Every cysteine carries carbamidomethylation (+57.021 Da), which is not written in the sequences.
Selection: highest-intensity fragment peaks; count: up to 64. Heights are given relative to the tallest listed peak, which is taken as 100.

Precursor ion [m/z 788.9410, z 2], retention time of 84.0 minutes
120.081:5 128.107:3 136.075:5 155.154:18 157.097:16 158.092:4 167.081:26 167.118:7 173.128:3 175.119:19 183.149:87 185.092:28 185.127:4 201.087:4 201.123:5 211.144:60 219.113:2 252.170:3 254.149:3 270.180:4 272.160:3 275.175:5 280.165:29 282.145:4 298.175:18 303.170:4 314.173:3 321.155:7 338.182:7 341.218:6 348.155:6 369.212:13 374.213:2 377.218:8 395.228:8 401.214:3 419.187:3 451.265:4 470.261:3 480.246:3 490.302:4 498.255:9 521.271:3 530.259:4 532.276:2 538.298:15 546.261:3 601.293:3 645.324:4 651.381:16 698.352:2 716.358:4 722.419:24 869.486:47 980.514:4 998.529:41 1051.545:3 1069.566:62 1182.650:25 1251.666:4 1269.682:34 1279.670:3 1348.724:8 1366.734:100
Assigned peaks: 175.119 -> y1, 338.182 -> y2, 451.265 -> y3, 538.298 -> y4, 651.381 -> y5, 722.419 -> y6, 869.486 -> y7, 998.529 -> y8, 1069.566 -> y9, 1182.650 -> y10, 1269.682 -> y11, 1366.734 -> y12, 211.144 -> b2, 395.228 -> b4, 158.092 -> y1-17, 321.155 -> y2-17, 521.271 -> y4-17, 980.514 -> y8-18, 1251.666 -> y11-18, 1348.724 -> y12-18, 377.218 -> b4-18, 490.302 -> b5-18, 183.149 -> a2, 157.097 -> int(PS-28), 167.081 -> int(PS-18), 173.128 -> int(SL-28), 185.092 -> int(PS), 185.127 -> int(LA), 201.087 -> int(AE), 201.123 -> int(SL), 219.113 -> int(FA), 254.149 -> int(SLA-18), 272.160 -> int(SLA), 280.165 -> int(PSL-18), 298.175 -> int(PSL), 314.173 -> int(LAE), 348.155 -> int(AEF), 369.212 -> int(APSL), 498.255 -> int(PSLAE), 645.324 -> int(PSLAEF), 120.081 -> imm(F), 136.075 -> imm(Y)
ID: (+26.02)-IAPSLAEFALSLYR (confidence 85%)
Precursor mass error: +0.9 ppm
Intensity explained: 90%
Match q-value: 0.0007

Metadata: The proteins were cleaved with trypsin. Mass spectrometer used: Q Exactive.